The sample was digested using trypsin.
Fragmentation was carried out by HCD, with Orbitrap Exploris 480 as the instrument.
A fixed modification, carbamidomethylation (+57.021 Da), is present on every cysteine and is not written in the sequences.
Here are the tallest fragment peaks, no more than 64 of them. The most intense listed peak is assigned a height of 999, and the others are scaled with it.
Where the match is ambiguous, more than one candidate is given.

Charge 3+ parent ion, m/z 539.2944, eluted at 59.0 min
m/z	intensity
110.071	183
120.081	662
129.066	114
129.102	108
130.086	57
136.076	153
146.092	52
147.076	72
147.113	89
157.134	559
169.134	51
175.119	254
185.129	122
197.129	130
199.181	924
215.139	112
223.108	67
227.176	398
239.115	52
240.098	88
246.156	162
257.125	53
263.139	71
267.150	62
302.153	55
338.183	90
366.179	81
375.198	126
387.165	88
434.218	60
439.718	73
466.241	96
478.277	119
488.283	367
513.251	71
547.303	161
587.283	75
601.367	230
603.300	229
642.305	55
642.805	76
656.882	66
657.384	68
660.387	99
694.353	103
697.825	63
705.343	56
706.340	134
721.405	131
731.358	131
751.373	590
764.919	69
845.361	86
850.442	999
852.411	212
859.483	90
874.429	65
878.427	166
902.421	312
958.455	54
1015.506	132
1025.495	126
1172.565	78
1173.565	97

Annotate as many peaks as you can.
| m/z | ion |
|---|---|
| 175.119 | y_1 |
| 246.156 | y_2 |
| 375.198 | y_3 |
| 488.283 | y_4 |
| 601.367 | y_5 |
| 656.882 | y_11^2+ |
| 721.405 | y_12^2+ |
| 764.919 | y_13^2+ |
| 902.421 | b_8 |
| 1015.506 | b_9 |
| 147.076 | a_2 |
| 874.429 | a_8 |
| 657.384 | y_11^2+ isotope |

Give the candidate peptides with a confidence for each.
SSELRAEEIILEAR - high, 99%
Probable second peptide in the scan: LIVGSEGVFR (2+, m/z 538.81): b_2 227.176, y_4 478.277, y_6 694.353, y_7 751.373, y_8 850.442